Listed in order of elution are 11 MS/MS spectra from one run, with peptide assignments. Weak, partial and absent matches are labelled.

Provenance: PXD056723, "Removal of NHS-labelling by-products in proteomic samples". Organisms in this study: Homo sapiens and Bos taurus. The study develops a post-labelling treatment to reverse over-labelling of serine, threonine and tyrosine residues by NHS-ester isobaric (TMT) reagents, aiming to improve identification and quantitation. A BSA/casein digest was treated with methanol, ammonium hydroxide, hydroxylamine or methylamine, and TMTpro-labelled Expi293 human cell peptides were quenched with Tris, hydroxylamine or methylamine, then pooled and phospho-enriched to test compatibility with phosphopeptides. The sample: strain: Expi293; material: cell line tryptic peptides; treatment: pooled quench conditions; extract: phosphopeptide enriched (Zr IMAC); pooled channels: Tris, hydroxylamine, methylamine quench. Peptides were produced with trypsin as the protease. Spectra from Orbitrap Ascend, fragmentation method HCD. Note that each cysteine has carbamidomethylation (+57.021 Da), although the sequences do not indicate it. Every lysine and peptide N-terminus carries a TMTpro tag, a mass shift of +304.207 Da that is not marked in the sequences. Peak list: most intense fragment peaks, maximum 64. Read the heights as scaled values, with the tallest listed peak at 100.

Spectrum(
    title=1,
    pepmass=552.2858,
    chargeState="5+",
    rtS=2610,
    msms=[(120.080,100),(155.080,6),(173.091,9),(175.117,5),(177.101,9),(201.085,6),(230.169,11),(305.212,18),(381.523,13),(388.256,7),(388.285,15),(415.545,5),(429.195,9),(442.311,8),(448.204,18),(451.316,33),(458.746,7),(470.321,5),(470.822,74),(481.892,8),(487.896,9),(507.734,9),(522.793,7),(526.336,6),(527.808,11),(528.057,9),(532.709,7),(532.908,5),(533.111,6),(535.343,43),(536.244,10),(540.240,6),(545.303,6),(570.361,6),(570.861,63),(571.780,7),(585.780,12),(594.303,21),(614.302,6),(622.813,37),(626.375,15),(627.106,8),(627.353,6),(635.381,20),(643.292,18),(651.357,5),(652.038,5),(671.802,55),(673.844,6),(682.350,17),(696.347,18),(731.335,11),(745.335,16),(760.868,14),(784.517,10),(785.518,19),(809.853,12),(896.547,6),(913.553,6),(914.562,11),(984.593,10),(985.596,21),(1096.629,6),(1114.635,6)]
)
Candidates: none found

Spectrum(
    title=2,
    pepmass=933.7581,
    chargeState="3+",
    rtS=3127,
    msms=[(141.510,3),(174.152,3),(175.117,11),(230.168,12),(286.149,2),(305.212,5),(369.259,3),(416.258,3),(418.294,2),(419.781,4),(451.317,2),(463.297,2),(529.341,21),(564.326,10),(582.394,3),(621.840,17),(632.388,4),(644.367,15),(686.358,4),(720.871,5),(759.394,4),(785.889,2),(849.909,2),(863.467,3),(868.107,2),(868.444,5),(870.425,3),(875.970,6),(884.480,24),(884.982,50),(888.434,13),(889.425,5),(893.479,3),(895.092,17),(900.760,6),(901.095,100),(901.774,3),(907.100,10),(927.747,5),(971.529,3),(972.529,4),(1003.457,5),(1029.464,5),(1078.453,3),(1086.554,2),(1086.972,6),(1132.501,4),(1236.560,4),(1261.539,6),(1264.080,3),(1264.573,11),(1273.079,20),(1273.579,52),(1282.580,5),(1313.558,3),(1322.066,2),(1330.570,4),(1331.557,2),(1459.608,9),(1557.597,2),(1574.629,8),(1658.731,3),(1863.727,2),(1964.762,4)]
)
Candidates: {"KTSSDDES(+79.97)EEDEDDLLQR": 0.99}
Error: -3.7 ppm
Cleavages seen: 15 of 17
Order taken from the database: S4-D5, L16-Q17
Peak annotations: 175.117 is y1, 416.258 is y3, 529.341 is y4, 644.367 is y5, 759.394 is y6, 888.434 is y7, 1003.457 is y8, 1132.501 is y9, 1261.539 is y10, 369.259 is b1^2, 419.781 is b2^2, 463.297 is b3^2, 564.326 is b5^2, 621.840 is b6^2, 686.358 is b7^2, 1078.453 is b13^2, 286.149 is y2-NH3, 870.425 is y7-H2O, 1330.570 is y11-H3PO4, 1459.608 is y12-H3PO4, 1574.629 is y13-H3PO4, 1863.727 is y16-H3PO4, 1964.762 is y17-H3PO4, 720.871 is b8-H3PO4^2, 849.909 is b10-H3PO4^2, 1029.464 is b13-H3PO4^2, 1086.972 is b14-H3PO4^2, 1264.080 is b17-H3PO4^2, 901.095 is p-H3PO4^3, 927.747 is p-H2O^3, 305.212 is intact tag

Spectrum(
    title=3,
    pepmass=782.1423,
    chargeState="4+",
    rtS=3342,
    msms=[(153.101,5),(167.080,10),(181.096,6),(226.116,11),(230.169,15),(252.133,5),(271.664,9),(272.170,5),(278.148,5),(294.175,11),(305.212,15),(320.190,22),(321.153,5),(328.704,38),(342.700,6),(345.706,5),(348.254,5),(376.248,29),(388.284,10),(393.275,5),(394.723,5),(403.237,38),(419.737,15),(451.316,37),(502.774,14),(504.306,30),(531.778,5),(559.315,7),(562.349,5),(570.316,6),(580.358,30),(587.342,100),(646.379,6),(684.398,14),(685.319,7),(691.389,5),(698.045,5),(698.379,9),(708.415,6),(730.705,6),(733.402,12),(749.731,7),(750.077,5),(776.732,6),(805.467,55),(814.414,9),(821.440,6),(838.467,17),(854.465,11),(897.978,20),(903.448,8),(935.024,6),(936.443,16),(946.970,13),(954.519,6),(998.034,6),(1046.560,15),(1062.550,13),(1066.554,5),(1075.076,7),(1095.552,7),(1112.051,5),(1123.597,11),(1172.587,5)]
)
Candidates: {"AQT(+79.97)PPGPSLSGSKS(+79.97)PCPQEK": 0.85, "AQT(+79.97)PPGPSLSGS(+79.97)KSPCPQEK": 0.15}
The peaks do not settle the modification site.
Error: -2.8 ppm
Cleavages seen: 12 of 19
Order taken from the database: P5-G6, P7-L9, G11-S14, P15-C16
Peak annotations under the best match: 451.316 is y1, 580.358 is y2, 708.415 is y3, 805.467 is y4, 403.237 is y4^2, 1062.550 is y6, 531.778 is y6^2, 903.448 is y10^2, 946.970 is y11^2, 1095.552 is y14^2, 730.705 is y14^3, 1172.587 is y16^2, 814.414 is y17^3, 376.248 is b1, 504.306 is b2, 685.319 is b3, 936.443 is b6, 562.349 is y2-H2O, 691.389 is y3-NH3, 345.706 is y3-H2O^2, 394.723 is y4-NH3^2, 854.465 is y10-H3PO4^2, 897.978 is y11-H3PO4^2, 954.519 is y12-H3PO4^2, 998.034 is y13-H3PO4^2, 1046.560 is y14-H3PO4^2, 1075.076 is y15-H3PO4^2, 1123.597 is y16-H3PO4^2, 587.342 is b3-H3PO4, 684.398 is b4-H3PO4, 838.467 is b6-H3PO4, 1112.051 is b16-H3PO4^2, 348.254 is a1, 226.116 is PQ internal, 252.133 is PPG internal, 305.212 is intact tag

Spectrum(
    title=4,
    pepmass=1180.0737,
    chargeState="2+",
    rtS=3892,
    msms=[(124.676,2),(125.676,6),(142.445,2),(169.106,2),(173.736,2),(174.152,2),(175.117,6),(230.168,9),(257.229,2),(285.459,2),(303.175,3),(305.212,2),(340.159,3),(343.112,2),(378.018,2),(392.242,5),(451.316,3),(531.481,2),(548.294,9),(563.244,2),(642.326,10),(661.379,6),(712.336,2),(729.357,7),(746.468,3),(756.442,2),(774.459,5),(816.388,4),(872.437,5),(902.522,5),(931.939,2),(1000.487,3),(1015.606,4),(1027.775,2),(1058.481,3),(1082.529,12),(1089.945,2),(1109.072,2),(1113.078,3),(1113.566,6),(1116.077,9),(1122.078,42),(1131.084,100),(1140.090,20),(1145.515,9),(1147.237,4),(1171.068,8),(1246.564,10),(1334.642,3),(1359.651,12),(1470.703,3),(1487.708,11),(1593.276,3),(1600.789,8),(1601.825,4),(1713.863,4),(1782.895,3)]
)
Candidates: {"SSS(+79.97)LIQLTSQNSSPNQQR": 0.85, "SS(+79.97)SLIQLTSQNSSPNQQR": 0.15}
The peaks do not settle the modification site.
Error: -7.3 ppm
Cleavages seen: 13 of 17
Order taken from the database: S2-S3, Q10-N11, P14-Q16
Peak annotations under the best match: 175.117 is y1, 303.175 is y2, 642.326 is y5, 729.357 is y6, 816.388 is y7, 1058.481 is y9, 1145.515 is y10, 1246.564 is y11, 1359.651 is y12, 1487.708 is y13, 1600.789 is y14, 1713.863 is y15, 392.242 is b1, 872.437 is b5, 1000.487 is b6, 712.336 is y6-NH3, 1782.895 is y16-H3PO4, 931.939 is y16-H2O^2, 548.294 is b3-H3PO4, 661.379 is b4-H3PO4, 774.459 is b5-H3PO4, 902.522 is b6-H3PO4, 1015.606 is b7-H3PO4, 1131.084 is p-H3PO4^2, 1171.068 is p-H2O^2, 340.159 is PNQ internal, 305.212 is intact tag

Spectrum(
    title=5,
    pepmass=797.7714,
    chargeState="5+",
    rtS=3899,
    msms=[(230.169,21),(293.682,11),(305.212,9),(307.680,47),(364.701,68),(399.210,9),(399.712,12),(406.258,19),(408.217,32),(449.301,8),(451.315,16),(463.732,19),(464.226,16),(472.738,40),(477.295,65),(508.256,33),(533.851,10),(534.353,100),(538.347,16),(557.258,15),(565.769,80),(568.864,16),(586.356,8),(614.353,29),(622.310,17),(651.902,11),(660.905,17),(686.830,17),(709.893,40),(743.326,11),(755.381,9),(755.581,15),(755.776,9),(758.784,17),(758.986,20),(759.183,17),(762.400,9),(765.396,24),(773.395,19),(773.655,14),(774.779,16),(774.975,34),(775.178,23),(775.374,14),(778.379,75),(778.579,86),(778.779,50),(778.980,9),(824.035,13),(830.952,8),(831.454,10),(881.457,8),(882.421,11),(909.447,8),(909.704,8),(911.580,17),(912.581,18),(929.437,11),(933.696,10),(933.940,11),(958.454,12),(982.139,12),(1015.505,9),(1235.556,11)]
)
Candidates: {"TAHNSEADLEES(+79.97)FNEHELEPSS(+79.97)PKSK": 0.95}
Error: -11.1 ppm
Cleavages seen: 15 of 25
Order taken from the database: E11-E17, L18-E19, P20-S22, P23-K24
Peak annotations: 451.315 is y1, 538.347 is y2, 534.353 is y4^2, 709.893 is y7^2, 830.952 is y9^2, 406.258 is b1, 477.295 is b2, 614.353 is b3, 307.680 is b3^2, 364.701 is b4^2, 408.217 is b5^2, 472.738 is b6^2, 1015.505 is b7, 508.256 is b7^2, 565.769 is b8^2, 622.310 is b9^2, 686.830 is b10^2, 568.864 is y5-H3PO4^2, 660.905 is y7-H3PO4^2, 399.210 is b5-H2O^2, 463.732 is b6-H2O^2, 464.226 is b6-NH3^2, 557.258 is b8-NH3^2, 449.301 is a2, 586.356 is a3, 305.212 is intact tag, 831.454 is y9^2+i

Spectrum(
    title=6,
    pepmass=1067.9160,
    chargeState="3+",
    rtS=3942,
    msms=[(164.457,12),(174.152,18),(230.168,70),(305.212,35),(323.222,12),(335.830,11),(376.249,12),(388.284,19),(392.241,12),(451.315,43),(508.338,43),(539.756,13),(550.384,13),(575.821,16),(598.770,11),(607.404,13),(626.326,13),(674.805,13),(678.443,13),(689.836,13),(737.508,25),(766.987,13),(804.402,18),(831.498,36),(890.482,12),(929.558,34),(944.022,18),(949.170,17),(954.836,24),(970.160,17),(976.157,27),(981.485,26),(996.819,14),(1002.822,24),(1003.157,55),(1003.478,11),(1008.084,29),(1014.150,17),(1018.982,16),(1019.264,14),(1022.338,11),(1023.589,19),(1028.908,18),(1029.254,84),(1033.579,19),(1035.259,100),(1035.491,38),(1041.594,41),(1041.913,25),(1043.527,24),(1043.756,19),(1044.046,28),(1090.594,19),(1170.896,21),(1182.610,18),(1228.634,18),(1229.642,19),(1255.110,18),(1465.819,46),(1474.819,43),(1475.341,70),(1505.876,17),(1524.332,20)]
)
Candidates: {"KFSKEEPVSS(+79.97)GPEEAVGK": 0.60, "KFSKEEPVS(+79.97)SGPEEAVGK": 0.35}
The peaks do not settle the modification site.
Peak annotations under the best match: 451.315 is y1, 508.338 is y2, 607.404 is y3, 678.443 is y4, 1033.579 is y7, 1090.594 is y8, 737.508 is b1, 831.498 is b6^2, 929.558 is b8^2, 1035.259 is p-H3PO4^3, 305.212 is intact tag

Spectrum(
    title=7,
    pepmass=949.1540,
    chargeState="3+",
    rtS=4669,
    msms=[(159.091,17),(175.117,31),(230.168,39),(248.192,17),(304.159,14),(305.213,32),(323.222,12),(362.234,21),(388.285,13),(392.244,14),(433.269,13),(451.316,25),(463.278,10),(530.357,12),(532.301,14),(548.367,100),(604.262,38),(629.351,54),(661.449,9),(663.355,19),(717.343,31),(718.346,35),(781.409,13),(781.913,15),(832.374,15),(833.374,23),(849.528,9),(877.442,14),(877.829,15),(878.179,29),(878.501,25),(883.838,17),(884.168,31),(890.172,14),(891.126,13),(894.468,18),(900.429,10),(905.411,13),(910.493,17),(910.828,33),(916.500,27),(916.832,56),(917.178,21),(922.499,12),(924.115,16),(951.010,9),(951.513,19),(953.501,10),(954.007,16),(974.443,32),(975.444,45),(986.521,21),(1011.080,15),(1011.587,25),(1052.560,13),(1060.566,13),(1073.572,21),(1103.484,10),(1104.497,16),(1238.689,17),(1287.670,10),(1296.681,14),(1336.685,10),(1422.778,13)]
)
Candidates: {"GPST(+79.97)PKS(+79.97)PGASNFSTLPK": 0.65, "GPS(+79.97)TPKS(+79.97)PGASNFSTLPK": 0.20, "something else": 0.15}
The peaks do not settle the modification site.
Peak annotations under the best match: 451.316 is y1, 548.367 is y2, 661.449 is y3, 849.528 is y5, 1422.778 is y11, 362.234 is b1, 530.357 is y2-H2O, 1011.080 is y14-H3PO4^2, 629.351 is b4-H3PO4, 663.355 is b7-H3PO4^2, 916.500 is p-H3PO4^3, 305.213 is intact tag, 916.832 is p-H3PO4^3+i, 1011.587 is y14-H3PO4^2+i

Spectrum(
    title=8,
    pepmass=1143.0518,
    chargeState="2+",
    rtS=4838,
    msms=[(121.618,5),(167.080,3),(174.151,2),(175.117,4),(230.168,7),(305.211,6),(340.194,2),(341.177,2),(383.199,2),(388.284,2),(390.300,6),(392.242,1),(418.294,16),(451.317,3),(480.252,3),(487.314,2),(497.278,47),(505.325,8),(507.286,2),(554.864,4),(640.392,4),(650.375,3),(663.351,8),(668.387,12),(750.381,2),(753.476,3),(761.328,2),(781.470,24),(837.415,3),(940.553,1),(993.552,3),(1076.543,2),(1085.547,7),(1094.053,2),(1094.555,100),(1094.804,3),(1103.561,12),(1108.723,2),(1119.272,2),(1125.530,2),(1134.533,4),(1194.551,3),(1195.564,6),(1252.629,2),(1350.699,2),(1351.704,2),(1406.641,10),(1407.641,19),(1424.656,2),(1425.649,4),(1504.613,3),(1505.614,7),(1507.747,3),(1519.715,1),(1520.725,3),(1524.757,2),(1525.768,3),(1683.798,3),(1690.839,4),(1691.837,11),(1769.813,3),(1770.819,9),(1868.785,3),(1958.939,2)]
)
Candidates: {"ISYIPDEEVSSPS(+79.97)PPQR": 0.99}
Error: -2.6 ppm
Cleavages seen: 9 of 16
Order taken from the database: P5-D6, E7-V9, P12-S13, P14-Q16
Peak annotations: 175.117 is y1, 497.278 is y4, 761.328 is y6, 1504.613 is y13, 418.294 is b1, 505.325 is b2, 668.387 is b3, 781.470 is b4, 993.552 is b6, 1350.699 is b9, 1524.757 is b11, 383.199 is y3-NH3, 480.252 is y4-NH3, 663.351 is y6-H3PO4, 750.381 is y7-H3PO4, 837.415 is y8-H3PO4, 1406.641 is y13-H3PO4, 1519.715 is y14-H3PO4, 1769.813 is y16-H3PO4, 487.314 is b2-H2O, 650.375 is b3-H2O, 1690.839 is b13-H3PO4, 390.300 is a1, 640.392 is a3, 753.476 is a4, 1094.053 is p-H3PO4^2, 1134.533 is p-NH3^2, 305.211 is intact tag, 1351.704 is b9+i, 1525.768 is b11+i

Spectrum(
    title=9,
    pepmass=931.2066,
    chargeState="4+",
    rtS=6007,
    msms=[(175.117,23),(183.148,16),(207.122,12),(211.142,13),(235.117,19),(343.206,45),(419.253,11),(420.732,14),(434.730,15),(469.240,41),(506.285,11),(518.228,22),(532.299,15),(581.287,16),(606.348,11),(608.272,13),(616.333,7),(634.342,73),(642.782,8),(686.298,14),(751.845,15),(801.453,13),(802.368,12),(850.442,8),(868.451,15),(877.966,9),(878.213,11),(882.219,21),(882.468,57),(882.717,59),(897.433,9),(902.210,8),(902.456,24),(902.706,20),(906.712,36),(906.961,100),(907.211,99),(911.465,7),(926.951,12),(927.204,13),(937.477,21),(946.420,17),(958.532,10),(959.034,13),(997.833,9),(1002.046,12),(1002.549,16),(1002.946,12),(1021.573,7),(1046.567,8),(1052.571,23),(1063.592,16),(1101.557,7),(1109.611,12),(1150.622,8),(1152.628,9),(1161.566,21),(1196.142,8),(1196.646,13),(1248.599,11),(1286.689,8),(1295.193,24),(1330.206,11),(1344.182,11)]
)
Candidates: {"NSQPHS(+79.97)PTSSLTSGGSLPLLQSPPSTRLS(+79.97)PAR": 0.80, "NSQPHS(+79.97)PTSSLTSGGSLPLLQSPPS(+79.97)TRLSPAR": 0.15, "NSQPHS(+79.97)PTSSLTSGGSLPLLQSPPST(+79.97)RLSPAR": 0.05}
The peaks do not settle the modification site.
Peak annotations under the best match: 175.117 is y1, 343.206 is y3, 1161.566 is y10, 581.287 is y10^2, 1248.599 is y11, 850.442 is y15^2, 1101.557 is y21^2, 1344.182 is y26^2, 419.253 is b1, 506.285 is b2, 634.342 is b3, 868.451 is b5, 434.730 is b5^2, 518.228 is b6^2, 1063.592 is y10-H3PO4, 532.299 is y10-H3PO4^2, 1150.622 is y11-H3PO4, 801.453 is y15-H3PO4^2, 958.532 is y19-H3PO4^2, 1002.046 is y20-H3PO4^2, 1052.571 is y21-H3PO4^2, 1152.628 is y23-H3PO4^2, 1196.142 is y24-H3PO4^2, 1295.193 is y26-H3PO4^2, 616.333 is b3-H2O, 937.477 is b6-H3PO4, 469.240 is b6-H3PO4^2, 608.272 is b8-H2O^2, 751.845 is b11-H2O^2, 802.368 is b12-H2O^2, 946.420 is b16-H2O^2, 606.348 is a3, 906.712 is p-H3PO4^4, 926.951 is p-NH3^4, 183.148 is LP-CO internal, 207.122 is PH-CO internal, 211.142 is LP internal, 235.117 is PH internal, 906.961 is p-H3PO4^4+i, 907.211 is p-H3PO4^4+2i, 927.204 is p-NH3^4+i, 959.034 is y19-H3PO4^2+i, 1002.549 is y20-H3PO4^2+i, 1196.646 is y24-H3PO4^2+i

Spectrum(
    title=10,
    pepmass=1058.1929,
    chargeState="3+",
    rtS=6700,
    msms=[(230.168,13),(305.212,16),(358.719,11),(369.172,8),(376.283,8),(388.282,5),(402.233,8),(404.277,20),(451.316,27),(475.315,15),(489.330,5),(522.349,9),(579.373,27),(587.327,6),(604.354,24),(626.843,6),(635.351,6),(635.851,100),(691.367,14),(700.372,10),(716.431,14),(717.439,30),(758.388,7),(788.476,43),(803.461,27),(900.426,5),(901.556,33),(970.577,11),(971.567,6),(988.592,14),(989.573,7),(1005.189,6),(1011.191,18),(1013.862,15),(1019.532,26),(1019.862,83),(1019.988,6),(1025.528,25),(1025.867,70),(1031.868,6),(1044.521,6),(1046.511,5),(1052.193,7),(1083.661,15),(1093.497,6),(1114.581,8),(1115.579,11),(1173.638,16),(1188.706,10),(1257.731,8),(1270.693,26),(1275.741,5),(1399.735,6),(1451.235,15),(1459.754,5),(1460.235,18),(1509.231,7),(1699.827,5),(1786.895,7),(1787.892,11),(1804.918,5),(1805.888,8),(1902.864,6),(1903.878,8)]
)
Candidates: {"VAELALSLSSTS(+79.97)DDEPPSSVSHGAK": 0.80, "VAELALSLSST(+79.97)SDDEPPSSVSHGAK": 0.15, "VAELALSLSS(+79.97)TSDDEPPSSVSHGAK": 0.05}
The peaks do not settle the modification site.
Peak annotations under the best match: 451.316 is y1, 522.349 is y2, 579.373 is y3, 716.431 is y4, 358.719 is y4^2, 803.461 is y5, 402.233 is y5^2, 1173.638 is y9, 587.327 is y9^2, 1270.693 is y10, 635.851 is y10^2, 1399.735 is y11, 700.372 is y11^2, 404.277 is b1, 475.315 is b2, 604.354 is b3, 717.439 is b4, 788.476 is b5, 901.556 is b6, 988.592 is b7, 1188.706 is b9, 1275.741 is b10, 1902.864 is b15, 626.843 is y10-H2O^2, 691.367 is y11-H2O^2, 900.426 is y15-H3PO4^2, 970.577 is b7-H2O, 1083.661 is b8-H2O, 1257.731 is b10-H2O, 376.283 is a1, 1025.528 is p-H3PO4^3, 1052.193 is p-H2O^3, 369.172 is PPSS internal, 305.212 is intact tag, 1025.867 is p-H3PO4^3+i, 1903.878 is b15+i

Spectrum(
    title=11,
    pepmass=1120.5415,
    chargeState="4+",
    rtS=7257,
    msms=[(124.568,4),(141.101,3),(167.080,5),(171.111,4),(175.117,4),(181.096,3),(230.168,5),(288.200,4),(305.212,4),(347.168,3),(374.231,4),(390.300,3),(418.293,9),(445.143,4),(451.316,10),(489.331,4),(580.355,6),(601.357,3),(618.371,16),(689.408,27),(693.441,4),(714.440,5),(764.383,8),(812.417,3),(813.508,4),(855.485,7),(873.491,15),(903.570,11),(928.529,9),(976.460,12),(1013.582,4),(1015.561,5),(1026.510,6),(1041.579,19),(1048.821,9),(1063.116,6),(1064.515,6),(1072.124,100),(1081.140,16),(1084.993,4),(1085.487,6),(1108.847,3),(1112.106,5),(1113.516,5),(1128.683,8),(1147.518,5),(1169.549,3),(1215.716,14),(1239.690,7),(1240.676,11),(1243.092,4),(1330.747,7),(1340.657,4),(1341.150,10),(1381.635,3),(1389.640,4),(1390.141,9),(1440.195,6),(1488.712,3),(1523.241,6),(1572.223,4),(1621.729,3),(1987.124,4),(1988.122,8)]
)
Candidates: {"LAEAPSPAPTPS(+79.97)PTPVEDLGPQTSTSPGRLS(+79.97)PDFAEELR": 0.35, "LAEAPSPAPTPS(+79.97)PTPVEDLGPQTSTS(+79.97)PGRLSPDFAEELR": 0.15, "LAEAPSPAPTPSPT(+79.97)PVEDLGPQTSTSPGRLS(+79.97)PDFAEELR": 0.10, "LAEAPSPAPTPSPT(+79.97)PVEDLGPQTSTS(+79.97)PGRLSPDFAEELR": 0.05, "something else": 0.35}
The peaks do not settle the modification site.
Peak annotations under the best match: 175.117 is y1, 288.200 is y2, 764.383 is y6, 976.460 is y8, 1169.549 is y21^2, 1389.640 is y25^2, 1488.712 is y27^2, 418.293 is b1, 489.331 is b2, 618.371 is b3, 689.408 is b4, 873.491 is b6, 1041.579 is b8, 1239.690 is b10, 1340.657 is y25-H3PO4^2, 855.485 is b6-H2O, 390.300 is a1, 1013.582 is a8, 305.212 is intact tag, 1341.150 is y25-H3PO4^2+i, 1390.141 is y25^2+i